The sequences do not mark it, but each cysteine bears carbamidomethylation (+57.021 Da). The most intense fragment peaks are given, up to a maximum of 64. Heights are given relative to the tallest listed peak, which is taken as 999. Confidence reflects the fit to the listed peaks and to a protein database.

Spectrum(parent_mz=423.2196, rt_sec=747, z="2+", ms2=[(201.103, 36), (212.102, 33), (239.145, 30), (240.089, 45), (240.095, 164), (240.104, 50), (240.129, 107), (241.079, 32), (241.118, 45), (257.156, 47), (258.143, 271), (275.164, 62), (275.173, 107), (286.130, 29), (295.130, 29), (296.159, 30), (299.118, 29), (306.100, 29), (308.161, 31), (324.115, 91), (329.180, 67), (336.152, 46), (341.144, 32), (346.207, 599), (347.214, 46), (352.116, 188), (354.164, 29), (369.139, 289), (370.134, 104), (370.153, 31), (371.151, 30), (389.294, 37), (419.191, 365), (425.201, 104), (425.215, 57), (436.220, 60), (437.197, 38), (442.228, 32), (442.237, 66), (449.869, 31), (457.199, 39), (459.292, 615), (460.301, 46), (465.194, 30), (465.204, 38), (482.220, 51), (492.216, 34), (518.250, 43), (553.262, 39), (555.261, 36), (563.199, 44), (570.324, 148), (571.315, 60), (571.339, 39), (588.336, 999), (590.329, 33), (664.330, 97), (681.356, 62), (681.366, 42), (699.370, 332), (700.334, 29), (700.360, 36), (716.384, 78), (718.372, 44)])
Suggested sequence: EQELAQK (0.99)
Modifications: none
Chemical formula: C35H60N10O14
Mass error: -5.2 ppm
Cleavages seen: 5 of 6
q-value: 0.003
Organism: Candidatus Lokiarchaeum
Residues the ladder does not order: Q6-K7
Peaks accounted for: 240.095 [b2-H2O+], 241.079 [b2-NH3+], 258.143 [y2-NH3+], 275.173 [y2+], 329.180 [y3-NH3+], 346.207 [y3+], 369.139 [b3-H2O+], 442.228 [int(QELA)], 459.292 [y4+], 482.220 [b4-H2O+], 553.262 [b5-H2O+], 570.324 [y5-H2O+], 571.315 [y5-NH3+], 588.336 [y5+], 699.370 [y6-NH3+], 716.384 [y6+]

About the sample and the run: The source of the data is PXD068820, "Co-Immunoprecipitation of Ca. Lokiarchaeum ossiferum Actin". Taxon: Candidatus Lokiarchaeum ossiferum. The study asks which proteins interact with the archaeal actin homologue (Lokiactin) in the Asgard archaeon Candidatus Lokiarchaeum ossiferum, as part of work on actin-dependent protrusion dynamics and crawling motility. Formaldehyde-crosslinked enrichment cultures were lysed, and Lokiactin complexes were immunoprecipitated with an anti-Lokiactin antibody, with IgG beads as the negative control, in replicate pull-downs. Sample details: material: formaldehyde-crosslinked cell lysate; treatment: anti-Lokiactin antibody pull-down; extract: immunoprecipitation, on-bead digest. Proteolytic enzyme: trypsin. Analysis was carried out on timsTOF HT.